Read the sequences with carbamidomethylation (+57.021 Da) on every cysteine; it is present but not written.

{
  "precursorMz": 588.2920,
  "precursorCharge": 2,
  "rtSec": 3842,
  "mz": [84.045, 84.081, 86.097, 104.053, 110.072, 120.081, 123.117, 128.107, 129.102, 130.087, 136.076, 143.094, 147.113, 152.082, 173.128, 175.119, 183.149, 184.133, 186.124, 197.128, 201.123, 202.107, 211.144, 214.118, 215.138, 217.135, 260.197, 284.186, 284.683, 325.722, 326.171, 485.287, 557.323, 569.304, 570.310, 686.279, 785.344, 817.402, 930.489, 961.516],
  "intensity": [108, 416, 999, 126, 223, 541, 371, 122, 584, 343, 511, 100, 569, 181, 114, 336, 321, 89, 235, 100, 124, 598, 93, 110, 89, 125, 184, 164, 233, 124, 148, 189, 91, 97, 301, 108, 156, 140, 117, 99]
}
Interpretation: [+42.0106]-HDDYLVMLK (0.80)
Marked peaks: [(84.08, "K-NH3 immonium"), (86.10, "L/I immonium"), (104.05, "M immonium"), (110.07, "H immonium"), (129.10, "y1-H2O"), (130.09, "y1-NH3"), (136.08, "Y immonium"), (147.11, "y1"), (152.08, "a1"), (260.20, "y2"), (686.28, "b5"), (785.34, "b6")]

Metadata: Origin (species): Mus musculus. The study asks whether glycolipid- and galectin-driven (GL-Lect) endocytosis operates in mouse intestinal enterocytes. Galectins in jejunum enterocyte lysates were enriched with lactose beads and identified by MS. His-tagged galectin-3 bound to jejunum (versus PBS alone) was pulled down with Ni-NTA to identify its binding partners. Sample conditions: strain: C57BL/6; material: jejunum enterocytes. Peptides were produced with trypsin as the protease. Fragmented using HCD.